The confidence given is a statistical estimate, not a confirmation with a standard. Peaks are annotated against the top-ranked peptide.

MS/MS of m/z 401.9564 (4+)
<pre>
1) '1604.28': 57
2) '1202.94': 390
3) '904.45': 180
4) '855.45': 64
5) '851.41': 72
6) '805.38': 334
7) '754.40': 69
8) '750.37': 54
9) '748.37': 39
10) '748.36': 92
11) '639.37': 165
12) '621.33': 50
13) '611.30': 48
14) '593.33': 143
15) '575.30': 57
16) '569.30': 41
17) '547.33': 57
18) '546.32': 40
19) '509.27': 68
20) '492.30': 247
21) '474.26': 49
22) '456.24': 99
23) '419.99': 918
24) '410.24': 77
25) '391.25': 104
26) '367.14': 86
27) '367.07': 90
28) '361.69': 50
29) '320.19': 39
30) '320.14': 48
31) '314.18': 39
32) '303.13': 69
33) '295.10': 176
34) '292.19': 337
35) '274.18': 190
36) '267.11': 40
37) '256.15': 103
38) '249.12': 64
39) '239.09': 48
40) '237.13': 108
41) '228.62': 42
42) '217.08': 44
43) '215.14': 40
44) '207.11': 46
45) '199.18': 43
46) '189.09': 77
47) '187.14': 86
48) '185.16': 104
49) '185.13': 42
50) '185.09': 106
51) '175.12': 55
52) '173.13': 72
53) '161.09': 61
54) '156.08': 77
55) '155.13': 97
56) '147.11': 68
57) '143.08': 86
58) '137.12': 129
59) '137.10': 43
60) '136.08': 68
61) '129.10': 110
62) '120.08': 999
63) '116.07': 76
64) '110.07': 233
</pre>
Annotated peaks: 155.13: y1 +K(+8) | 292.19: y2 +H | 391.25: y3 +V | 492.30: y4 +T | 639.37: y5 +F | 320.19: y5²⁺ | 754.40: y6 +D | 855.45: y7 +T | 274.18: b2 +K(+8)H | 474.26: b4 +EA | 621.33: b5 +F | 750.37: b6 +E | 851.41: b7 +T | 137.12: y1-H2O | 593.33: a5 | 110.07: imm. H | 120.08: imm. F
Ranking:
* K(+8)HEAFETDFTVHK(+8) - high
Modified residues: a heavy SILAC label on K1 and a heavy SILAC label on K13
Molecular formula: C60[13C]12H105N15[15N]4O22
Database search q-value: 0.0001
Source protein: Spectrin alpha chain, non-erythrocytic 1 (SPTAN1, Q13813)
Protein positions: 1911-1923
Taxon: Homo sapiens
Order taken from the database: K1-H2, E3-A4

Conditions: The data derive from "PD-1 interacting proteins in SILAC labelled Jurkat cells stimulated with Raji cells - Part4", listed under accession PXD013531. Sample origin: Homo sapiens. Sample details: strain: Jurkat T cells with heavy-labelled Raji B cells; material: PD-1-OST affinity-purified complexes from cell lysate; extract: Strep-Tactin affinity purification. Peptides were produced with trypsin as the protease. Instrument for these spectra: Orbitrap Fusion Lumos. Fragment peaks have been charge-reduced to 1+ wherever their charge could be determined.